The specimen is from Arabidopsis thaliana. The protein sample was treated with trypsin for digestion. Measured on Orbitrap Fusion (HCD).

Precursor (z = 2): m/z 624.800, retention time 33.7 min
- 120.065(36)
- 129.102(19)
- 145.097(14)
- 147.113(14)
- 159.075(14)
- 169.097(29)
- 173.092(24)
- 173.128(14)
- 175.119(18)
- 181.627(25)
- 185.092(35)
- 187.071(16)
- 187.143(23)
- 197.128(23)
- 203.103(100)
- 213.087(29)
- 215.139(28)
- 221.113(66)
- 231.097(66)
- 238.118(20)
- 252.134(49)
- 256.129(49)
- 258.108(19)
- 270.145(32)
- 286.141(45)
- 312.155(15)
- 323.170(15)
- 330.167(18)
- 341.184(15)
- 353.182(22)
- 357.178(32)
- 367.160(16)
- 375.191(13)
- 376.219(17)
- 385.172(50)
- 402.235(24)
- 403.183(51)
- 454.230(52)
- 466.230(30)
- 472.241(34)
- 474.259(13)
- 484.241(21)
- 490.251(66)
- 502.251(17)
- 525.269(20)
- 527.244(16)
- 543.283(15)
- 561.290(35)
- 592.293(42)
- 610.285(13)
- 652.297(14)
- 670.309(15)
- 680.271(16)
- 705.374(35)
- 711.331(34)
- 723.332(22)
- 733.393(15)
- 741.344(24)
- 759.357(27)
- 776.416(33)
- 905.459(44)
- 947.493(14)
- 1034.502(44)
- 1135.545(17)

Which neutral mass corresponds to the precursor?
By the relation M = (m/z − 1.00728) × 2, M is 1247.585 Da.

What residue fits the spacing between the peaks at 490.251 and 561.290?
Observed 71.039, residue mass 71.037, matched to alanine (A).

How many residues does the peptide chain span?
Peptide length = 13 residues.

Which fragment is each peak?
y2-H2O (203.103), y5 (490.251), y2 (221.113), b4 (403.183), b4-H2O (385.172), b3-H2O (256.129), PAT-H2O internal (252.134), EVG internal (286.141), y1 (120.065), y6 (561.290), y5-H2O (472.241), PAT internal (270.145), VGEA internal (357.178), b8 (759.357), b2 (173.092), b8-H2O (741.344), b5-H2O (484.241), GEA internal (258.108), TEV internal (330.167), b5 (502.251), APAT internal (341.184), TEV-H2O internal (312.155), b7-H2O (670.309), y6-H2O (543.283), a2 (145.097), y4-H2O (375.191), a5 (474.259)

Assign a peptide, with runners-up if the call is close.
ATTEVGEAPATTT
Estimated probability: 99%

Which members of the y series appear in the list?
y1, y2, y5 and y6.

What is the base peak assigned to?
The identity of the m/z 203.103 peak is y2-H2O: the last 2 residues (TT), charge 1+ after loss of water.

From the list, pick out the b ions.
b2, b4, b5 and b8.